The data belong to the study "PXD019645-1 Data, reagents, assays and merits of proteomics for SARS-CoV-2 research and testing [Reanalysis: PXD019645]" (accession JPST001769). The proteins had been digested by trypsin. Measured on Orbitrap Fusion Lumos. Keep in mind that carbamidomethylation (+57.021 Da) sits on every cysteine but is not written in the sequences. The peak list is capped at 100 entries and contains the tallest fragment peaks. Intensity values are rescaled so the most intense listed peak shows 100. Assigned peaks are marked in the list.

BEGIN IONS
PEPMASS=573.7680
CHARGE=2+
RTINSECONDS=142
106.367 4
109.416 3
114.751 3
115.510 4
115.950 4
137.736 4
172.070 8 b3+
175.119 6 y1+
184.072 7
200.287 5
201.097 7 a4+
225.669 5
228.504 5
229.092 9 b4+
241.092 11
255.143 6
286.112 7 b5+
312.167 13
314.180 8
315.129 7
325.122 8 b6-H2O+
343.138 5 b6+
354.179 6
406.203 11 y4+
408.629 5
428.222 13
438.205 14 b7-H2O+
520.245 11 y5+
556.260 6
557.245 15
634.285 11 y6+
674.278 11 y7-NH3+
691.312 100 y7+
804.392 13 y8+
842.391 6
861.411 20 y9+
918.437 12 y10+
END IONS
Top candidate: GGGGGGLGNNGSSR (99%)
Mods: none
Formula: C42H71N19O19
Error: +3.6 ppm
Share of listed intensity explained: 65%
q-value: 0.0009
Order not fixed by the main ion series: G11-S13